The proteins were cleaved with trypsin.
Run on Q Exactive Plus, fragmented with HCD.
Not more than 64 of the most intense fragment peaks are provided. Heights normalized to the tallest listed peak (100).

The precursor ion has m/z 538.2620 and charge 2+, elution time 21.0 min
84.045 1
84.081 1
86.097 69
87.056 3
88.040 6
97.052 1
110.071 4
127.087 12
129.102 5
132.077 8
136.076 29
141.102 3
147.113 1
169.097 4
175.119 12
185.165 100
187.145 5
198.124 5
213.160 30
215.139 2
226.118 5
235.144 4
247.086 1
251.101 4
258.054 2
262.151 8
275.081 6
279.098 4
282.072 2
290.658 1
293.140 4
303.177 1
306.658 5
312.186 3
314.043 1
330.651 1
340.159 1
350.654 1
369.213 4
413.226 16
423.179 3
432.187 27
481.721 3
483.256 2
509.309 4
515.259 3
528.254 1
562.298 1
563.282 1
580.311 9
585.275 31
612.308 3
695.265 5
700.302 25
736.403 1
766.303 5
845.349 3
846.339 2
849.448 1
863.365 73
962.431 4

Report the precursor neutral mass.
1074.509 Da, obtained as 2 × (m/z − 1.00728).

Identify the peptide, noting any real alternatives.
1. LVYDGDTHR (0.99)

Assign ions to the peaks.
86.097 = immonium L/I | 88.040 = immonium D | 110.071 = immonium H | 136.076 = immonium Y | 175.119 = y1 | 185.165 = a2 | 213.160 = b2 | 251.101 = internal-YD-CO | 279.098 = internal-YD | 293.140 = y5++ | 350.654 = y6++ | 413.226 = y3 | 423.179 = y7-H2O++ | 432.187 = y7++ | 481.721 = y8++ | 528.254 = y4 | 585.275 = y5 | 700.302 = y6 | 845.349 = y7-H2O | 846.339 = y7-NH3 | 863.365 = y7 | 962.431 = y8

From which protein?
NADH oxidase (GL50803_0033769, A0A644EYY1, Giardia intestinalis), residues 388 to 396.

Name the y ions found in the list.
y1, y3, y4, y5, y6, y7 and y8.

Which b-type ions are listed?
b2.